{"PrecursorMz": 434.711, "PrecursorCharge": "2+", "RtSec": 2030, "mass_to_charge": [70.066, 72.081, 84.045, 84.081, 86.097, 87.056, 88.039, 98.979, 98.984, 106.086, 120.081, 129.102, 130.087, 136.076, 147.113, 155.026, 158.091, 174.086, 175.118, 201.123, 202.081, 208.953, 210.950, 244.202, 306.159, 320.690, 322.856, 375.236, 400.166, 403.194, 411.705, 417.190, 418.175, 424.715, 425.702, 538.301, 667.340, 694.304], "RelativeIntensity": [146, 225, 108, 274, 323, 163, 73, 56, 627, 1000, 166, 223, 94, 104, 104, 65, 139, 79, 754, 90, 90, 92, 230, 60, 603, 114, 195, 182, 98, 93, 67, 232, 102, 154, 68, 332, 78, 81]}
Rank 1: NSEYSLR
Posterior probability: 95%
Modified residues: none | Monoisotopic mass: 867.4086 Da | Matched intensity: 33% | From protein: Nod factor export ATP-binding protein I (BATR1942_00940, A0ABM5LTR4) | Species: Bacillus atrophaeus | Precursor neutral mass: 867.407 Da | Residues the ladder does not order: N1-S2, S5-L6
Fragment ions: 175.118 [y1] | 375.236 [y3] | 538.301 [y4] | 667.340 [y5] | 202.081 [b2] | 694.304 [b6] | 158.091 [y1-NH3] | 87.056 [a1] | 174.086 [a2] | 425.702 [parent-H2O^2] | 84.045 [immonium E-H2O] | 86.097 [immonium L/I] | 136.076 [immonium Y]

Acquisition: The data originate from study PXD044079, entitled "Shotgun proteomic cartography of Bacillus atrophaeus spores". This sample is of Bacillus atrophaeus ATCC 9372 origin. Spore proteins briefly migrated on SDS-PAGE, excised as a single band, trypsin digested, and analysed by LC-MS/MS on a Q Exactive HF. Sample conditions: strain: ATCC 9372; material: spores; extract: SDS-PAGE single band, trypsin digest. Digest: trypsin. Instrument | Q Exactive HF.